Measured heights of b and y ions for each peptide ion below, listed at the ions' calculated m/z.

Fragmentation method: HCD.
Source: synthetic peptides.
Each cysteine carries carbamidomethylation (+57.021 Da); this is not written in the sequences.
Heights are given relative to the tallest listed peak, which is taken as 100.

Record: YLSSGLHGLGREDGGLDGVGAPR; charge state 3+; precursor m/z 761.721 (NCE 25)
175.119	2	y1
272.172	3	y2
277.155	34	b2
364.187	7	b3
400.230	7	y4
499.299	3	y5
508.240	5	b5
556.320	29	y6
571.309	2	b11++
621.324	7	b6
635.831	3	b12++
649.826	2	y13++
671.347	10	y7
678.337	23	y14++
693.344	31	b13++
721.855	3	b14++
734.879	13	y15++
750.365	19	b15++
758.383	21	b7
763.390	73	y16++
806.908	6	b16++
815.405	5	b8
831.919	65	y17++
841.453	2	y9
864.421	17	b17++
888.461	10	y18++
898.474	19	y10
916.972	20	y19++
928.489	6	b9
942.466	5	b19++
960.488	19	y20++
970.977	3	b20++
1004.004	100	y21++
1006.495	5	b21++
1013.501	4	y11
1060.546	7	y22++

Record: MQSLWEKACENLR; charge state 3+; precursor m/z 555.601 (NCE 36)
175.119	53	y1
260.106	25	b2
402.246	10	y3
445.729	31	y7++
510.251	15	y8++
531.289	17	y4
603.290	33	y9++
691.319	54	y5
762.356	100	y6
890.451	73	y7
1019.494	74	y8
1205.573	22	y9

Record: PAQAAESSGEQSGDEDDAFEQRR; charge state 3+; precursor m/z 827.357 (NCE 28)
169.097	29	b2
175.119	4	y1
230.143	5	y3++
297.156	69	b3
368.193	35	b4
368.198	35	y5++
403.717	15	y6++
439.230	15	b5
461.230	13	y7++
568.273	12	b6
583.265	10	y9++
669.289	5	y11++
712.805	9	y12++
742.337	4	b8
776.835	13	y13++
806.427	14	y6
841.356	6	y14++
869.867	24	y15++
913.383	33	y16++
921.454	6	y7
956.899	69	y17++
1021.420	62	y18++
1056.939	100	y19++
1092.457	90	y20++
1156.487	40	y21++
1192.005	26	y22++

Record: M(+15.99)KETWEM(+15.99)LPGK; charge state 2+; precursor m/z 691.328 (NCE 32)
147.113	10	y1
204.134	14	y2
276.138	24	b2
301.187	100	y3
405.180	17	b3
411.179	1	b6++
414.271	11	y4
484.696	2	b7++
506.228	3	b4
561.307	7	y5
617.810	6	y10++
690.349	9	y6
692.307	3	b5
821.350	3	b6
876.428	12	y7
968.385	4	b7
977.476	20	y8
1081.469	8	b8
1106.519	18	y9
1234.614	2	y10

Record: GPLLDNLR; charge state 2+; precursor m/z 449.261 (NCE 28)
155.081	60	b2
175.119	9	y1
268.166	39	b3
288.203	5	y2
381.250	4	b4
402.246	15	y3
420.751	17	y7++
517.273	65	y4
630.357	100	y5
743.441	56	y6

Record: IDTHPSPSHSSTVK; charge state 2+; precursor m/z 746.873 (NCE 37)
147.113	14	y1
229.118	14	b2
434.261	9	y4
467.225	25	b4
486.730	12	b9++
521.293	10	y5
530.246	9	b10++
658.352	10	y6
842.437	41	y8
929.469	12	y9
1026.521	100	y10

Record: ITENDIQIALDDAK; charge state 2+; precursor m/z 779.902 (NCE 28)
147.113	6	y1
215.139	34	b2
218.150	17	y2
333.177	15	y3
344.182	4	b3
448.204	35	y4
458.225	5	b4
561.288	36	y5
573.251	33	b5
608.314	3	y11++
632.325	100	y6
672.836	5	y12++
686.336	9	b6
723.360	10	y13++
745.409	64	y7
814.394	14	b7
873.468	91	y8
927.478	5	b8
986.552	47	y9
998.515	6	b9
1101.579	37	y10
1111.599	1	b10
1215.622	57	y11
1226.626	1	b11
1344.664	54	y12
1445.712	19	y13

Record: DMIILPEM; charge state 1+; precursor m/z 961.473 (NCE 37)
150.058	2	y1
247.075	100	b2
279.101	4	y2
360.159	62	b3
376.154	22	y3
473.243	4	b4
489.238	2	y4

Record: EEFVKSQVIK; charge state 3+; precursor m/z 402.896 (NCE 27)
147.113	52	y1
244.166	2	y4++
259.092	7	b2
260.197	27	y2
351.729	100	y6++
359.265	16	y3
401.263	82	y7++
474.797	97	y8++
487.324	6	y4
539.319	13	y9++
574.356	80	y5
702.451	69	y6
801.519	7	y7

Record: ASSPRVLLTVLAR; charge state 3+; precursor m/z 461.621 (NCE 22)
159.076	16	b2
175.119	3	y1
180.124	2	y3++
229.658	7	y4++
246.108	1	b3
246.156	12	y2
280.182	13	y5++
299.669	2	b6++
336.724	5	y6++
356.211	7	b7++
359.240	53	y3
412.753	9	b8++
458.309	36	y4
463.277	11	b9++
512.811	1	b10++
559.356	58	y5
569.377	45	y10++
598.331	5	b6
612.893	100	y11++
656.409	38	y12++
672.440	13	y6
711.415	21	b7
785.524	1	y7
824.499	18	b8
925.547	9	b9
1024.615	2	b10